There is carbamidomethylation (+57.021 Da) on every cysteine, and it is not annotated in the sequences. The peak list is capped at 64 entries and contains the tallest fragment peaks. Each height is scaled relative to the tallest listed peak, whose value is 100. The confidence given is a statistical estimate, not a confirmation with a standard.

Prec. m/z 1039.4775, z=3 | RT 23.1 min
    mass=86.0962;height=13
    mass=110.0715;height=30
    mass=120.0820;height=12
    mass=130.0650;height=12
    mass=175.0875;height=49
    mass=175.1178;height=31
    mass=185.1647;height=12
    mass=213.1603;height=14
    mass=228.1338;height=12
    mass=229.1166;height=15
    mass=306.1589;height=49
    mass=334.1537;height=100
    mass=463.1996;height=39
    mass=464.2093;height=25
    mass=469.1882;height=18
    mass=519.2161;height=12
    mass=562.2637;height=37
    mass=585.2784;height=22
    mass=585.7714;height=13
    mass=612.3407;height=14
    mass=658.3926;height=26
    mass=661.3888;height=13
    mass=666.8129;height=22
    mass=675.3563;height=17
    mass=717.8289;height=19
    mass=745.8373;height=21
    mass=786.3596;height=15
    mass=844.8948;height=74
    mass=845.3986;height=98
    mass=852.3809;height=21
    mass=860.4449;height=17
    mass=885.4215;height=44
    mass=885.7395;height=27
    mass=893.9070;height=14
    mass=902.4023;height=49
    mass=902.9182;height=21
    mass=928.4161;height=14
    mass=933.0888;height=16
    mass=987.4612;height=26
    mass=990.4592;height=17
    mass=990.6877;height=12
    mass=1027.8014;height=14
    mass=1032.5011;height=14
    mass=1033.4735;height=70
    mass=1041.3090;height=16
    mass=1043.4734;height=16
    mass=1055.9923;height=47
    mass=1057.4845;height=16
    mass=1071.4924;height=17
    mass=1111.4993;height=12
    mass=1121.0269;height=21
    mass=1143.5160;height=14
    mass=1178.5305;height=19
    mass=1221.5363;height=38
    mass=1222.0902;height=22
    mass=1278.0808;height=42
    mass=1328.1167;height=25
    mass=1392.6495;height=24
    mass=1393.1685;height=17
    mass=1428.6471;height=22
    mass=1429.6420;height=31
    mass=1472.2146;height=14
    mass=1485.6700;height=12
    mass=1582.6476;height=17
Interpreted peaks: y1 +R 175.1178, y5 658.3926, y7 +SD 860.4449, y9 +GD 1032.5011, y10^2 +H 585.2784, y11^2 +Y 666.8129, y13^2 +GT 745.8373, y15^2 +PT 844.8948, y16^2 +D 902.4023, y18^2 +GI 987.4612, y19^2 +H 1055.9923, y22^2 +SDE 1221.5363, y23^2 +I 1278.0808, y26^3 +WEV 990.4592, b2 +FW 334.1537, b3 +E 463.1996, b4 +V 562.2637, b5 +I 675.3563, b9 1143.5160, b12 +GID 1428.6471, b19^2 1071.4924, y16-NH3^2 893.9070, y20-H2O^2 1111.4993, a2 306.1589, parent-H2O^3 1033.4735, int. VI-CO 185.1647, int. VI 213.1603, int. EV 229.1166, immonium L/I 86.0962, immonium H 110.0715, immonium F 120.0820, y15^2 13C 845.3986, b12 13C 1429.6420
Leading candidate: FWEVISDEHGIDPTGTYHGDSDLQLER
Probability correct: 99%
PTMs: none
Formula: C137H198N36O48
Precursor mass error: -1.7 ppm
Intensity explained: 64%
Cleavages seen: 17 of 26
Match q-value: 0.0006
Order not fixed by the main ion series: S6-E8, G10-I11, P13-T14, G15-T16, S21-D22, L23-E26

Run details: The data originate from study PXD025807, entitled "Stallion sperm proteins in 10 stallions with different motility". The sample was sourced from Equus caballus. Conditions of this sample: material: spermatozoa; method: reversed-phase UHPLC, positive ESI, Q-TOF, auto MS/MS, label-free. The digesting enzyme was trypsin. Ion dissociation was performed by CID.